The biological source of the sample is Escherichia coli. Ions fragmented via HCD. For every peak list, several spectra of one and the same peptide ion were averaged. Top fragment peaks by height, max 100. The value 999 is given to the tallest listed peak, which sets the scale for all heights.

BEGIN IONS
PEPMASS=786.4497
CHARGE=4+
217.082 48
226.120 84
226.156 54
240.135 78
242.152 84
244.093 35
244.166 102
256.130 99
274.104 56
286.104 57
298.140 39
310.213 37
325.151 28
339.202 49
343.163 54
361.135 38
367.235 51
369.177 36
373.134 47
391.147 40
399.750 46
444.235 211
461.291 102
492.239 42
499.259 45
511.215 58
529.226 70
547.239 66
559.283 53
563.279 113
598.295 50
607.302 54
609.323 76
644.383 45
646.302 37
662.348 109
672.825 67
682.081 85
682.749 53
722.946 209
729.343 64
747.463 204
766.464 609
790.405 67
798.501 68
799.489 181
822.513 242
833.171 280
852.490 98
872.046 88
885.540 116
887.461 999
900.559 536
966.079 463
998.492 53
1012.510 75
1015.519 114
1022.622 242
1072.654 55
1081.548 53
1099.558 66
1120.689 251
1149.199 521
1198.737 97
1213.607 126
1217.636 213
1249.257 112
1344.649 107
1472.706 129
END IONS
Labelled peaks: y7+ at 798.501, y7++ at 399.750, y13++ at 722.946, y15++ +AK at 822.513, y16++ +V at 872.046, y17++ +G at 900.559, y18++ +M at 966.079, y18+++ at 644.383, y19++ +L at 1022.622, y19+++ at 682.081, y21++ +PV at 1120.689, y21+++ at 747.463, y22++ +G at 1149.199, y22+++ at 766.464, y23++ +V at 1198.737, y23+++ at 799.489, y24++ +T at 1249.257, y24+++ at 833.171, b6+ at 547.239, b7+ +V at 646.302, b12+ at 1099.558, b26+++ at 852.490, b3-H2O+ at 256.130, b4-H2O+ at 343.163, b6-H2O+ at 529.226, b8-H2O+ at 729.343, b12-H2O+ at 1081.548, internal SE at 217.082, internal KP at 226.156, internal SEG at 274.104, internal PVL at 310.213, internal SSEG at 361.135, internal GPVL at 367.235, internal SSSE at 391.147
Candidates:
#1 VSSSEGVTVGPVLMGVAKPVHVLTPIASVRR, 90%
Mods: none
Elemental formula: C139H240N40O40S
Monoisotopic mass: 3141.7696 Da
Bonds covered: 13 of 30
Source protein: NADP-dependent malic enzyme (maeB, P76558)
Residues: 712-742
Order not shown by the fragments: V1-G6, P11-V12, A17-K18, P19-T24, P25-I26, A27-R31